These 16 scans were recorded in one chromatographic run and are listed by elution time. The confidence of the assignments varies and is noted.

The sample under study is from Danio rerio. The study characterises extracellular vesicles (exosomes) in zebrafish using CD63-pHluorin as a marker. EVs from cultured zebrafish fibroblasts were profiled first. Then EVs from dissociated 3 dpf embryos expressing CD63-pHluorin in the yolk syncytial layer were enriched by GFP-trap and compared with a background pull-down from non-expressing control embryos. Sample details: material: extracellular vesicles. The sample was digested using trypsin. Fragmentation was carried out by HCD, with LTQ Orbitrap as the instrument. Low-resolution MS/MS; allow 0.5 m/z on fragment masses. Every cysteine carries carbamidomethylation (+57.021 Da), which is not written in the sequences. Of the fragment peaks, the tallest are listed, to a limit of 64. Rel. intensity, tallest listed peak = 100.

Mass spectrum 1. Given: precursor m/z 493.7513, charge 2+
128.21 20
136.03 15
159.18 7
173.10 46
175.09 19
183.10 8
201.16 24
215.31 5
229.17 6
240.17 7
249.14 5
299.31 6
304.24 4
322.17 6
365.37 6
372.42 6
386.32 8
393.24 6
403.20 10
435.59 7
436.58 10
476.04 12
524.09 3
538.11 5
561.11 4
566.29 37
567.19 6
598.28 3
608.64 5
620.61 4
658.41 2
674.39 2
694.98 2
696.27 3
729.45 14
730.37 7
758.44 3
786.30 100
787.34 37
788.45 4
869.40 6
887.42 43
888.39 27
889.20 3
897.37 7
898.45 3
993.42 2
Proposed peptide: VTGYYVER
Estimated confidence: firm
Formula: C45H67N11O14
Marked peaks: 136.03 -> immonium Y, 173.10 -> a2, 175.09 -> y1, 183.10 -> b2-H2O, 201.16 -> b2, 240.17 -> b3-H2O, 304.24 -> y2, 365.37 -> y5^2, 393.24 -> a4, 403.20 -> y3, 566.29 -> y4, 567.19 -> y4 13C, 729.45 -> y5, 730.37 -> y5 13C, 786.30 -> y6, 787.34 -> y6 13C, 869.40 -> y7-H2O, 887.42 -> y7, 888.39 -> y7 13C

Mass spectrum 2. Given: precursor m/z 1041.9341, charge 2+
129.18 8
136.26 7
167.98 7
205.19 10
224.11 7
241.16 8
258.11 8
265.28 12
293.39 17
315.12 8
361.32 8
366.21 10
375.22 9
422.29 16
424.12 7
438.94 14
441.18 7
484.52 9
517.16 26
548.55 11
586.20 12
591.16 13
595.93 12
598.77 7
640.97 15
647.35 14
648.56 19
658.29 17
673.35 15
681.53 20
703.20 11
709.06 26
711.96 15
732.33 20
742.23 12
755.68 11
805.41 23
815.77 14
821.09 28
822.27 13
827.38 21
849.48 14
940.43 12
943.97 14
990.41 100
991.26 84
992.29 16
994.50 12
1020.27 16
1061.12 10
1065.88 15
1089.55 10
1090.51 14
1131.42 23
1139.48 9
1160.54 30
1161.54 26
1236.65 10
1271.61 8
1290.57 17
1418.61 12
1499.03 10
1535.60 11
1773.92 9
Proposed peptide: YEEQDEEAVGEEQDGVEK
Estimated confidence: good
Formula: C85H127N21O40
Marked peaks: 129.18 -> y1-H2O, 258.11 -> y2-H2O, 265.28 -> a2, 293.39 -> b2, 375.22 -> y3, 422.29 -> b3, 647.35 -> b5-H2O, 658.29 -> y6-NH3, 990.41 -> y9, 994.50 -> b8, 1089.55 -> y10, 1160.54 -> y11, 1161.54 -> y11 13C, 1271.61 -> y12-H2O, 1418.61 -> y13

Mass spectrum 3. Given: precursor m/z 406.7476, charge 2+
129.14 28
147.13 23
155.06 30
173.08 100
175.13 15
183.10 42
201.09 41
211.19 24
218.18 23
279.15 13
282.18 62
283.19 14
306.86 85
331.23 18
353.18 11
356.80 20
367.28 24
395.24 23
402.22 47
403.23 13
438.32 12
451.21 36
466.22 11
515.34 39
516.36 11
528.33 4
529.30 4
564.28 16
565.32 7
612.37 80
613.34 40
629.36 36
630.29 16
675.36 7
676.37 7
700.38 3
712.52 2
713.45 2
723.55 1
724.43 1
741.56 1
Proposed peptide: AEPLAIAK
Estimated confidence: firm
Formula: C37H65N9O11
Marked peaks: 129.14 -> y1-H2O, 147.13 -> y1, 173.08 -> a2, 183.10 -> b2-H2O, 201.09 -> b2, 218.18 -> y2, 306.86 -> y6^2, 331.23 -> y3, 402.22 -> y4, 403.23 -> y4 13C, 515.34 -> y5, 516.36 -> y5 13C, 612.37 -> y6, 613.34 -> y6 13C

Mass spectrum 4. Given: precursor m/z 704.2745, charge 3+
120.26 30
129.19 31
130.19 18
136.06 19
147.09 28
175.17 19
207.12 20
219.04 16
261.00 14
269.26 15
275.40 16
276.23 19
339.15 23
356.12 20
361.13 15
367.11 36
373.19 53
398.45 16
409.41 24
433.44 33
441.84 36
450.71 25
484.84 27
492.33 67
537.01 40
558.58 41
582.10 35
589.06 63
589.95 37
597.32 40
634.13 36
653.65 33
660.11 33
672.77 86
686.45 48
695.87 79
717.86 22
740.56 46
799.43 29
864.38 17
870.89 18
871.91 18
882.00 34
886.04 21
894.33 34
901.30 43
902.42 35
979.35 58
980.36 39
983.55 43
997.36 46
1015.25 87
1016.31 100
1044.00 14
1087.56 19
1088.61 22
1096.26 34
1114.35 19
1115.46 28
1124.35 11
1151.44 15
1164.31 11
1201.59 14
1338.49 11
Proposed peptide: GCAHYSSFSVDCEEDGYK
Estimated confidence: firm
Formula: C88H123N23O34S2
Marked peaks: 120.26 -> immonium F, 136.06 -> immonium Y, 147.09 -> y1, 261.00 -> a3, 367.11 -> y3, 450.71 -> y7^2, 589.06 -> b5, 597.32 -> b11-H2O^2, 686.45 -> b12^2, 901.30 -> b16^2, 997.36 -> b9, 1015.25 -> y8, 1096.26 -> b10, 1114.35 -> y9, 1201.59 -> y10

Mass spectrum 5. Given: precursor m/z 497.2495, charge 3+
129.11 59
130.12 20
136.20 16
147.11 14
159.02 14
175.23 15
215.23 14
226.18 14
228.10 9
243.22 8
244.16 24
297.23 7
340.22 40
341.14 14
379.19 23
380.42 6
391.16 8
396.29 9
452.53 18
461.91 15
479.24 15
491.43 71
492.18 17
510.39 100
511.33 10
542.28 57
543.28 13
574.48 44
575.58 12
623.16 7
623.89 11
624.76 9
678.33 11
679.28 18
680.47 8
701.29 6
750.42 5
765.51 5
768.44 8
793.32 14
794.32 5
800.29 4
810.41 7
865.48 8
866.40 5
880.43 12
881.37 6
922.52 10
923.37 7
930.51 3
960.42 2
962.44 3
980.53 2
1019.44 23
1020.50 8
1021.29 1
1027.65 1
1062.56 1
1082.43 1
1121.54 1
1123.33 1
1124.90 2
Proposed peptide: ENVKPGWHYFGR
Estimated confidence: firm
Formula: C70H96N20O17
Marked peaks: 136.20 -> immonium Y, 159.02 -> immonium W, 175.23 -> y1, 244.16 -> b2, 340.22 -> y5^2, 379.19 -> y3, 461.91 -> y7^2, 491.43 -> precursor-H2O^3, 510.39 -> y8^2, 542.28 -> y4, 543.28 -> y4 13C, 574.48 -> y9^2, 623.89 -> y10^2, 679.28 -> y5, 680.47 -> y5 13C, 865.48 -> y6, 866.40 -> y6 13C, 922.52 -> y7, 923.37 -> y7 13C, 930.51 -> b8-H2O, 1019.44 -> y8, 1020.50 -> y8 13C

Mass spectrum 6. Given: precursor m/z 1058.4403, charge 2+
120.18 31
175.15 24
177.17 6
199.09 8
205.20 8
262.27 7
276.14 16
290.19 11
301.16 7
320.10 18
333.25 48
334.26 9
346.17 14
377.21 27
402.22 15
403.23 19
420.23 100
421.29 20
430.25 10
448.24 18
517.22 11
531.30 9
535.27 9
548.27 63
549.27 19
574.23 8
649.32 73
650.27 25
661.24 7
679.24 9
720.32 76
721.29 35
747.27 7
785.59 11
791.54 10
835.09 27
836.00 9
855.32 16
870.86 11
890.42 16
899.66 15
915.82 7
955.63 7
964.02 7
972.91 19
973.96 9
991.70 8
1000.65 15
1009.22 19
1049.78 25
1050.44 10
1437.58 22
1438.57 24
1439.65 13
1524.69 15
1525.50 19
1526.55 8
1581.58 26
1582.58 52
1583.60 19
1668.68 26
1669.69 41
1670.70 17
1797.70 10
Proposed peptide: M(ox)ATQSDLMELEMAM(ox)DPDR
Estimated confidence: tentative
Other possibilities: M(ox)ATQSDLM(ox)ELEMAMDPDR, speculative
Marked peaks under the best match: 120.18 -> a1, 175.15 -> y1, 290.19 -> y2, 320.10 -> b3, 420.23 -> a4, 430.25 -> b4-H2O, 448.24 -> b4, 517.22 -> b5-H2O, 535.27 -> b5, 649.32 -> y5, 650.27 -> b6, 720.32 -> y6, 721.29 -> y6 13C, 791.54 -> y13^2, 835.09 -> y14^2, 1049.78 -> precursor-H2O^2, 1581.58 -> y13, 1668.68 -> y14

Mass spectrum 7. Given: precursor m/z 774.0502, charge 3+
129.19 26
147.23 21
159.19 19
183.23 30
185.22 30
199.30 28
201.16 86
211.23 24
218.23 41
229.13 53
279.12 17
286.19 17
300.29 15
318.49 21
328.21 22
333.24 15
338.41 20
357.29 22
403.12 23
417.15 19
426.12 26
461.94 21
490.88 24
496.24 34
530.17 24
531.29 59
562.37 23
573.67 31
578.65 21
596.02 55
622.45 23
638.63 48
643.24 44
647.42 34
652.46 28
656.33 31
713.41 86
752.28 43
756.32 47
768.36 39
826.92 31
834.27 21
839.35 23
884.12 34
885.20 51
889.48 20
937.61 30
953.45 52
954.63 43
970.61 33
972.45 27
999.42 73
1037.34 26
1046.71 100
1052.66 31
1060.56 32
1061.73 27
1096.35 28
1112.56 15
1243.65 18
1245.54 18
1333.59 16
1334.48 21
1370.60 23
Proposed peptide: EVVEKEHVEEINELFYDAK
Estimated confidence: firm
Formula: C104H158N24O36
Marked peaks: 129.19 -> y1-H2O, 147.23 -> y1, 201.16 -> a2, 218.23 -> y2, 229.13 -> b2, 328.21 -> b3, 333.24 -> y3, 426.12 -> b7^2, 496.24 -> y4, 531.29 -> b9-H2O^2, 643.24 -> y5, 652.46 -> b11-H2O^2, 756.32 -> y6, 768.36 -> precursor-H2O^3, 834.27 -> b7-NH3, 839.35 -> b14^2, 885.20 -> y7, 999.42 -> y8, 1046.71 -> y17^2, 1096.35 -> y18^2, 1112.56 -> y9, 1370.60 -> y11

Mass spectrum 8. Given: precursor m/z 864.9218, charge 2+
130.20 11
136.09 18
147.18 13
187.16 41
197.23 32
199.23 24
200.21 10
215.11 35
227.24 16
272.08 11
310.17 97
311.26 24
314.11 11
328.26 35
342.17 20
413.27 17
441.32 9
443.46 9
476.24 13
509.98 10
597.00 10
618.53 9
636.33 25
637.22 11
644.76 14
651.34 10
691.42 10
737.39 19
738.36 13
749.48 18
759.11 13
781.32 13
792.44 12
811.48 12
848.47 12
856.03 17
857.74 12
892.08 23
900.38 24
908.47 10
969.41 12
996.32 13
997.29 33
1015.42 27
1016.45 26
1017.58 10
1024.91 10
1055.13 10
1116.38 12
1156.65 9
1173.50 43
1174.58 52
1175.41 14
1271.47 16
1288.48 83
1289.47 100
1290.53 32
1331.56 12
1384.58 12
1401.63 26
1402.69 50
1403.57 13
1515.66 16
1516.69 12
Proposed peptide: ITLLDGTDYTCTVEK
Estimated confidence: firm
Formula: C74H121N17O28S
Marked peaks: 136.09 -> immonium Y, 147.18 -> y1, 187.16 -> a2, 197.23 -> b2-H2O, 215.11 -> b2, 310.17 -> b3-H2O, 328.26 -> b3, 413.27 -> a4, 441.32 -> b4, 476.24 -> y4, 636.33 -> y5, 637.22 -> y5 13C, 644.76 -> y11^2, 737.39 -> y6, 811.48 -> b8-H2O, 856.03 -> precursor-H2O^2, 900.38 -> y7, 1015.42 -> y8, 1116.38 -> y9, 1173.50 -> y10, 1271.47 -> y11-NH3, 1288.48 -> y11, 1384.58 -> y12-NH3, 1401.63 -> y12

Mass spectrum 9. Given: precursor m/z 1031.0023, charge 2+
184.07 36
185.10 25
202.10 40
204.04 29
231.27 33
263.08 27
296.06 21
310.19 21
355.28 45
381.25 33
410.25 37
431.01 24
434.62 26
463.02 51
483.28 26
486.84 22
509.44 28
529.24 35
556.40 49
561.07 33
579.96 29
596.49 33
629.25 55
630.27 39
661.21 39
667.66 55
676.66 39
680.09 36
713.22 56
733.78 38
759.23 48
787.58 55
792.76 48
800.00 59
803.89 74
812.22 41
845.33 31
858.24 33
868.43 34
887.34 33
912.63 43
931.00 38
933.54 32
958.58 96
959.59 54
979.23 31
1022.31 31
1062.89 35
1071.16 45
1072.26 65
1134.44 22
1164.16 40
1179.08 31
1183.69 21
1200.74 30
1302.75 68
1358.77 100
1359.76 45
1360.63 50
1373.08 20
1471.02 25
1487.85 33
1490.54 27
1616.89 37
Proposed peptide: NSEDQEGTEIDTIQLQLK
Estimated confidence: good
Formula: C85H141N23O36
Marked peaks: 184.07 -> b2-H2O, 202.10 -> b2, 483.28 -> y4-H2O, 680.09 -> y12^2, 958.58 -> y8, 959.59 -> y8 13C, 1022.31 -> precursor-H2O^2, 1183.69 -> y10-NH3, 1200.74 -> y10, 1358.77 -> y12, 1359.76 -> y12 13C, 1487.85 -> y13

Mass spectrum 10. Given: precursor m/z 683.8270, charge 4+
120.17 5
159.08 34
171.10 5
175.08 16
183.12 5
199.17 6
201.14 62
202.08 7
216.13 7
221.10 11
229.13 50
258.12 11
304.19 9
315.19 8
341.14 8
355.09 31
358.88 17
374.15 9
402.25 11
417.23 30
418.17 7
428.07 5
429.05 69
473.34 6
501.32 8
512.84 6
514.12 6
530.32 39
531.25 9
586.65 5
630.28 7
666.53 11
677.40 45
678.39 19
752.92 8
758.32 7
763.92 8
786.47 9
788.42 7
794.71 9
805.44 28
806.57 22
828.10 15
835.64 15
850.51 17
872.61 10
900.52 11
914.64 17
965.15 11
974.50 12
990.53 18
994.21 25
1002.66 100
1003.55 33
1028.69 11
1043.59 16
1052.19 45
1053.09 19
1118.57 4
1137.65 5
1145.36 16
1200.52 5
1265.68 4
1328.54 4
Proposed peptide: VESGAWVGYEHHDFQGQQFILER
Estimated confidence: firm
Formula: C124H174N34O37
Marked peaks: 120.17 -> immonium F, 159.08 -> immonium W, 175.08 -> y1, 201.14 -> a2, 229.13 -> b2, 304.19 -> y2, 355.09 -> b4-H2O, 417.23 -> y3, 418.17 -> y3 13C, 530.32 -> y4, 531.25 -> y4 13C, 630.28 -> b6, 677.40 -> y5, 678.39 -> y5 13C, 763.92 -> y18^3, 786.47 -> b8, 788.42 -> y6-NH3, 805.44 -> y6, 828.10 -> y13^2, 835.64 -> y21^3, 900.52 -> b16^2, 990.53 -> y8, 1002.66 -> y16^2, 1028.69 -> b18^2, 1052.19 -> y17^2, 1118.57 -> y9, 1145.36 -> y18^2, 1265.68 -> y10

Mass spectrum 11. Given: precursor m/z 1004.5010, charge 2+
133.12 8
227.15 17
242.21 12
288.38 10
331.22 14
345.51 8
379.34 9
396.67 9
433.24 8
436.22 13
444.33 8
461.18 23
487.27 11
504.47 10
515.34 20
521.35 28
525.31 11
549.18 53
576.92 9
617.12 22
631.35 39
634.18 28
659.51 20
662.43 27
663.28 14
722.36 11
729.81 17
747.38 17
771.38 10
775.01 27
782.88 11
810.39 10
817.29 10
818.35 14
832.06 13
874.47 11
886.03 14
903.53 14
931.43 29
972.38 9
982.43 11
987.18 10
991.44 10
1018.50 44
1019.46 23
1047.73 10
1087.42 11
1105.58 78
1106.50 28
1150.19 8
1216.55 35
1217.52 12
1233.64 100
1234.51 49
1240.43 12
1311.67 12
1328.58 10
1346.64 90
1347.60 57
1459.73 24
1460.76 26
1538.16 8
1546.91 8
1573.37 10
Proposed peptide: AFCGLLLQSSGQDGLSAQR
Estimated confidence: firm
Formula: C84H138N26O29S
Marked peaks: 436.22 -> b4, 461.18 -> y4, 549.18 -> b5, 631.35 -> y6, 662.43 -> b6, 663.28 -> b6 13C, 747.38 -> a7, 874.47 -> y8, 903.53 -> b8, 931.43 -> y9, 1018.50 -> y10, 1019.46 -> y10 13C, 1105.58 -> y11, 1106.50 -> y11 13C, 1216.55 -> y12-NH3, 1217.52 -> y12-NH3 13C, 1233.64 -> y12, 1234.51 -> y12 13C, 1346.64 -> y13, 1347.60 -> y13 13C, 1459.73 -> y14, 1460.76 -> y14 13C

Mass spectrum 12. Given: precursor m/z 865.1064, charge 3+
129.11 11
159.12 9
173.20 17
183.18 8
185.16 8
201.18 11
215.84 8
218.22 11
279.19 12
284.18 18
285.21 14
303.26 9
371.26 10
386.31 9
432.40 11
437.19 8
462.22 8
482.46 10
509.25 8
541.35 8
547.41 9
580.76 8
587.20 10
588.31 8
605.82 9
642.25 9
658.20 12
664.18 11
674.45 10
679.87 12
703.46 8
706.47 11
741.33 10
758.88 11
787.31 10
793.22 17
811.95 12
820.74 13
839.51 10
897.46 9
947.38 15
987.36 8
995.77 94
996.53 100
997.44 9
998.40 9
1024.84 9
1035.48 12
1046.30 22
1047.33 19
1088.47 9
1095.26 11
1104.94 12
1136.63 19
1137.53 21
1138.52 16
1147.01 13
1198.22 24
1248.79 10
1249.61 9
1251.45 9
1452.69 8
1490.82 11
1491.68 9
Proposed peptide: VTTSNTPTSTILQITEACKDDLGK
Estimated confidence: firm
Formula: C108H185N29O42S
Marked peaks: 129.11 -> y1-H2O, 159.12 -> y3^2, 173.20 -> a2, 183.18 -> b2-H2O, 201.18 -> b2, 284.18 -> b3-H2O, 371.26 -> b4-H2O, 432.40 -> y4, 509.25 -> y9-H2O^2, 547.41 -> y5, 664.18 -> y18^3 or b13-H2O^2, 947.38 -> y17^2, 995.77 -> y18^2, 1035.48 -> y9, 1046.30 -> y19^2, 1136.63 -> y10, 1147.01 -> y21^2, 1490.82 -> y13, 1491.68 -> y13 13C

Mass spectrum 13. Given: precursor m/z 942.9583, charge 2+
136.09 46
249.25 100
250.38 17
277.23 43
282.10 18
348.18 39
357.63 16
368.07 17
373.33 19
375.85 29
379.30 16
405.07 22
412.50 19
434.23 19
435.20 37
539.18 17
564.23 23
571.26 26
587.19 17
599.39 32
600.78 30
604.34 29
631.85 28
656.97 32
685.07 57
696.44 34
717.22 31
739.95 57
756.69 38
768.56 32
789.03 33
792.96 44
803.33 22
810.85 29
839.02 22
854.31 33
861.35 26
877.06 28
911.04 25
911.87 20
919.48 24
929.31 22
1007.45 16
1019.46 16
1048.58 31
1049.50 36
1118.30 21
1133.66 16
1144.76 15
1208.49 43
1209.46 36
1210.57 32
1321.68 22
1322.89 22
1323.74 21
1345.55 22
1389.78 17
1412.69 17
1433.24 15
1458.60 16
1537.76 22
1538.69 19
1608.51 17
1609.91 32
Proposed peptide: YIASEICEDSIAVGMVK
Estimated confidence: firm
Formula: C81H133N19O28S2
Marked peaks: 249.25 -> a2, 277.23 -> b2, 348.18 -> b3, 434.23 -> y4, 435.20 -> b4, 564.23 -> b5, 587.19 -> y6-NH3, 604.34 -> y6, 717.22 -> y7, 861.35 -> y16^2, 919.48 -> y9, 1048.58 -> y10, 1208.49 -> y11, 1209.46 -> y11 13C, 1321.68 -> y12, 1537.76 -> y14, 1538.69 -> y14 13C, 1608.51 -> y15

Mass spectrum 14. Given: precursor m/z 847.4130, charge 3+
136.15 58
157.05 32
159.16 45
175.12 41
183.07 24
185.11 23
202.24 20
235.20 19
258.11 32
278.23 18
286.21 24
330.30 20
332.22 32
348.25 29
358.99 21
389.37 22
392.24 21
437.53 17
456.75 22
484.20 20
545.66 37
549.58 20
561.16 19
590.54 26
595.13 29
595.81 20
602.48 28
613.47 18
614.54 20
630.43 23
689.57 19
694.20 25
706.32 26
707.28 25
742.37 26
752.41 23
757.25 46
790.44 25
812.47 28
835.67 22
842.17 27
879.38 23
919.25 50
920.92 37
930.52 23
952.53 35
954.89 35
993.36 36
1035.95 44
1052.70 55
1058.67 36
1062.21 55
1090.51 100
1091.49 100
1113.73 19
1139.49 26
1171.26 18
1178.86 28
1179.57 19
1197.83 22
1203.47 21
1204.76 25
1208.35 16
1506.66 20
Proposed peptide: SPYAGTQMTVTSLLPNHEYQFR
Estimated confidence: good
Formula: C113H170N30O35S
Marked peaks: 136.15 -> immonium Y, 157.05 -> a2 or y1-H2O, 175.12 -> y1, 185.11 -> b2, 348.25 -> b3, 545.66 -> y8^2, 602.48 -> y9^2, 742.37 -> y5, 879.38 -> y6, 993.36 -> y7, 1090.51 -> y8, 1178.86 -> y20^2, 1203.47 -> y9

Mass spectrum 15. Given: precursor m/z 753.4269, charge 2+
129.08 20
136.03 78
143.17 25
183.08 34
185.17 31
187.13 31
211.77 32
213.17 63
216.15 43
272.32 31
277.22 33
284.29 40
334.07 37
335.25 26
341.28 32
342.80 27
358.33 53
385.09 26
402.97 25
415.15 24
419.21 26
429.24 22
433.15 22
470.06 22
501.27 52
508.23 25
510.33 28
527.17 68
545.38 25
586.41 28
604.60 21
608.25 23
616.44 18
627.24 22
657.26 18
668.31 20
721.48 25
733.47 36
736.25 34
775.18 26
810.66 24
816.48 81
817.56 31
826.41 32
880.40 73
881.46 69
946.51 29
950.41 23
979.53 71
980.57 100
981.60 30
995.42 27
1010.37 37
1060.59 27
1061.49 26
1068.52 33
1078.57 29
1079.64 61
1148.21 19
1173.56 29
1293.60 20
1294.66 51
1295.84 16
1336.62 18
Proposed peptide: IVSQVVFFSNLPR
Estimated confidence: firm
Formula: C71H112N18O18
Marked peaks: 185.17 -> a2, 213.17 -> b2, 272.32 -> y2 or a3, 385.09 -> y3, 510.33 -> b5-NH3, 527.17 -> b5, 586.41 -> y5, 608.25 -> b6-H2O, 733.47 -> y6, 880.40 -> y7, 979.53 -> y8, 1060.59 -> y9-H2O, 1078.57 -> y9, 1293.60 -> y11

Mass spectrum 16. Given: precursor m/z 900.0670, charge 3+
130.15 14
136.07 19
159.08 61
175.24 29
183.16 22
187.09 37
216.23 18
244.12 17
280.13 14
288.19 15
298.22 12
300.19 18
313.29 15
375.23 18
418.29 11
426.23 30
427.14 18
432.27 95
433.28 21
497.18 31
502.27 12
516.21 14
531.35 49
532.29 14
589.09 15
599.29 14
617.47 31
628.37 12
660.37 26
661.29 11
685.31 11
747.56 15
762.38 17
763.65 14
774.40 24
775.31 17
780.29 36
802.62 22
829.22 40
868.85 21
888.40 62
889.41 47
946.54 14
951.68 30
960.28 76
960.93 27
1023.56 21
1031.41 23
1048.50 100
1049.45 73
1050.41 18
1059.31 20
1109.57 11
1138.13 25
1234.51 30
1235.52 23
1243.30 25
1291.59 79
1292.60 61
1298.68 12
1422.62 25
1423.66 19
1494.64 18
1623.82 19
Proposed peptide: GELSDDYPSLQAMGWCNNEVGSLR
Estimated confidence: firm
Formula: C113H172N32O41S2
Marked peaks: 136.07 -> immonium Y, 159.08 -> immonium W, 175.24 -> y1, 187.09 -> b2, 288.19 -> y2, 300.19 -> b3, 375.23 -> y3, 432.27 -> y4, 433.28 -> y4 13C, 502.27 -> b5, 531.35 -> y5, 532.29 -> y5 13C, 599.29 -> b6-H2O, 660.37 -> y6, 661.29 -> y6 13C, 747.56 -> y13^2, 762.38 -> b7-H2O, 774.40 -> y7, 780.29 -> b7, 888.40 -> y8, 960.28 -> y17^2, 1031.41 -> y9-NH3, 1048.50 -> y9, 1049.45 -> y9 13C, 1234.51 -> y10, 1235.52 -> y10 13C, 1291.59 -> y11, 1292.60 -> y11 13C, 1422.62 -> y12, 1423.66 -> y12 13C